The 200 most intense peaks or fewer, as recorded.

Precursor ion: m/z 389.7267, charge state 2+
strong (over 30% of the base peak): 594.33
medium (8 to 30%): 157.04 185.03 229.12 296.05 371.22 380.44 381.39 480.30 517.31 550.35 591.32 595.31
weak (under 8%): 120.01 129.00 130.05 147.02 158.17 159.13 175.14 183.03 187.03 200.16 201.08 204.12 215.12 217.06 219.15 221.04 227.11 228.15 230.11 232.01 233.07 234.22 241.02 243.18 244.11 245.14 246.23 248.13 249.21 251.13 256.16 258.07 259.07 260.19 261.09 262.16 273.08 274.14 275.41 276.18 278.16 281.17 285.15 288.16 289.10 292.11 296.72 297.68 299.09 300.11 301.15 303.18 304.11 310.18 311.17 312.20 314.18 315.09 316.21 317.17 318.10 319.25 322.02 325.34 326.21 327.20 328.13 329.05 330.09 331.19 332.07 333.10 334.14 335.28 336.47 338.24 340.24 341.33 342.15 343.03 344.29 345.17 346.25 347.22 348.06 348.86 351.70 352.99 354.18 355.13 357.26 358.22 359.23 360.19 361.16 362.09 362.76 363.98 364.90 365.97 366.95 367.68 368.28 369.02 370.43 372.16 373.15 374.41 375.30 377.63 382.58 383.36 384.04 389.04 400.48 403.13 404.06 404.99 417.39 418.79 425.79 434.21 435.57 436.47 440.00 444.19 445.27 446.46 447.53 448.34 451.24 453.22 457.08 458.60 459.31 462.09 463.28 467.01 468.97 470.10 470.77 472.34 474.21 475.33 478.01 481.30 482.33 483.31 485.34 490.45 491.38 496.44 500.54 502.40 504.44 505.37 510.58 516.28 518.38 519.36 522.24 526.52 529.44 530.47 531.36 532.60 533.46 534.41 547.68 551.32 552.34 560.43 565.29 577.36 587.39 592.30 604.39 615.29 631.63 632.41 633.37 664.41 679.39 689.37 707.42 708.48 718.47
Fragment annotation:
a2: 157.04
b2: 185.03
b3: 299.09
y3: 317.17
y6++: 354.18
b4-H2O: 444.19
y4: 480.30
y4 M+1: 481.30
y5: 594.33
y5 M+1: 595.31
b6-NH3: 615.29
b6: 632.41
b6 M+1: 633.37
y6: 707.42
y6 M+1: 708.48
ID: ALNYGLK [99%]
Modified residues: none | Formula: C36H59N9O10 | Mass error: +0.5 ppm | Backbone bonds with an ion: 5 of 6

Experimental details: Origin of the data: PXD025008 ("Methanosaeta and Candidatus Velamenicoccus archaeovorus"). Sample details: run type: fraction series; organism: Methanosaeta and Candidatus Velamenicoccus archaeovorus (enrichment culture); material: cells; medium: methanogenic medium with limonene as carbon source; extract: 10 000 S pellet (10kS cells); fraction: gel slice 01. The protease used was trypsin. Instrument: LTQ Orbitrap Velos (fragmentation by CID). Fragment tolerance: 0.5 m/z.